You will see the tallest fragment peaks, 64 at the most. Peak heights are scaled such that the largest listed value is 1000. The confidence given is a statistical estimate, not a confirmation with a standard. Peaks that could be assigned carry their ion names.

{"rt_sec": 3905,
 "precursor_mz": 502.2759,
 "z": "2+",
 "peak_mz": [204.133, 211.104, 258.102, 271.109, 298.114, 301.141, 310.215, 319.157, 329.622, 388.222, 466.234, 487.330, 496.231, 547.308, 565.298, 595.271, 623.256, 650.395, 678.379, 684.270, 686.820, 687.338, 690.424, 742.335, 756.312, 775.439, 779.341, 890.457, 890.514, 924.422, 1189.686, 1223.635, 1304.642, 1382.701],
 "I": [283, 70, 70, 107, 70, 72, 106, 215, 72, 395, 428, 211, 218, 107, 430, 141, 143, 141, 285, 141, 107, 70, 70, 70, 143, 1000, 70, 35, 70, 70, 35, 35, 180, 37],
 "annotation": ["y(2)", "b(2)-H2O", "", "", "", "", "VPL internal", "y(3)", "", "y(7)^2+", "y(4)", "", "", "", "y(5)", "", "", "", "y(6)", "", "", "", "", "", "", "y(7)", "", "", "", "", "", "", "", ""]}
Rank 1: (+42.01)-SVPLVFDGK
Confidence in the match: secure
Lower-ranked matches: none
Chemical formula: C47H74N10O14
Calculated mass: 1002.5386 Da
Error: -1.3 ppm
Explained intensity: 56%
Bond coverage: 6 of 8
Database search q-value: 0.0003
Source protein: Peroxisomal multifunctional enzyme type 2 (hsd17b4, A0A8C7SNU0)
Position in protein: 2-10

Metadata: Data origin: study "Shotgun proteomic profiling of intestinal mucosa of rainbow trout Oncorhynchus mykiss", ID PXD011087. The sample was prepared from Oncorhynchus mykiss. Experimental condition: material: posterior intestinal mucosa; treatment: mock exposure (sterile tryptic soya broth); time: 3 days post exposure; extract: FASP tryptic digest. Protease: trypsin. The mass spectrometer was TripleTOF 5600.